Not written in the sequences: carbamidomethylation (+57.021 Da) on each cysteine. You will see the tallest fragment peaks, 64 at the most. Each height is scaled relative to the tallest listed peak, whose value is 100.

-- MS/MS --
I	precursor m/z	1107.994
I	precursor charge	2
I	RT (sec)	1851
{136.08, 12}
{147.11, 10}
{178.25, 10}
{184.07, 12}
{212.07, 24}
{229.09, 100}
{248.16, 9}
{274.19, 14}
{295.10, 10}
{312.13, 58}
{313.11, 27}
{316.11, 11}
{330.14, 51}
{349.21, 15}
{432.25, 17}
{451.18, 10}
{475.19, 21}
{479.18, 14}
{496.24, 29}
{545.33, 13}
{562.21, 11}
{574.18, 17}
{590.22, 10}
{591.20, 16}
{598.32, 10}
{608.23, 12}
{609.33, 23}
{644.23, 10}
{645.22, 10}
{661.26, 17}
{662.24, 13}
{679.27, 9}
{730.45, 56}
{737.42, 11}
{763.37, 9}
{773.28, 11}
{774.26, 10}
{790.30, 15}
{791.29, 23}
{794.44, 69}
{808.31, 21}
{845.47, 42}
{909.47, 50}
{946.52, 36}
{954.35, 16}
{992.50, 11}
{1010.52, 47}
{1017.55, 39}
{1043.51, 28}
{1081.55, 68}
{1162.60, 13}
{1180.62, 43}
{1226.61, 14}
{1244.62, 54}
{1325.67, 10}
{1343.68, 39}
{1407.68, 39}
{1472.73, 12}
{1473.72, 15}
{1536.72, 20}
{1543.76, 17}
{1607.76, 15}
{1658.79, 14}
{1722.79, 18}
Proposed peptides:
1. NNTYDAEYYATN[Deamidated]GKLM[Oxidation]TTK - 99%
Chemical formula: C95H143N23O36S; Intensity explained: 88%; Cleavages seen: 17 of 18; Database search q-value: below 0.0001; Order not fixed by the main ion series: none
Identified fragments:
136.08	imm(Y)
147.11	y1
212.07	b2-NH3
229.09	b2
248.16	y2
312.13	b3-H2O
313.11	b3-NH3
316.11	int DAE
330.14	b3
349.21	y3
432.25	y4-CH4SO
451.18	int TYDA
475.19	b4-H2O
479.18	int YDAE
496.24	y4
545.33	y5-CH4SO
590.22	b5-H2O
591.20	b5-NH3
608.23	b5
609.33	y5
661.26	b6-H2O
662.24	b6-NH3
679.27	b6
730.45	y7-CH4SO
737.42	y6
790.30	b7-H2O
791.29	b7-NH3
794.44	y7
808.31	b7
845.47	y8-CH4SO
909.47	y8
946.52	y9-CH4SO
954.35	b8-NH3
992.50	y9-H2O
1010.52	y9
1017.55	y10-CH4SO
1081.55	y10
1180.62	y11-CH4SO
1226.61	y11-H2O
1244.62	y11
1343.68	y12-CH4SO
1407.68	y12
1472.73	y13-CH4SO
1473.72	y13-CH4SO isotope
1536.72	y13
1543.76	y14-CH4SO
1607.76	y14
1658.79	y15-CH4SO
1722.79	y15

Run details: The sample derives from Prevotella intermedia ATCC 25611 = DSM 20706. Conditions of this sample: strain: ATCC 25611. enzyme=trypsin. MS instrument: Orbitrap Fusion Lumos.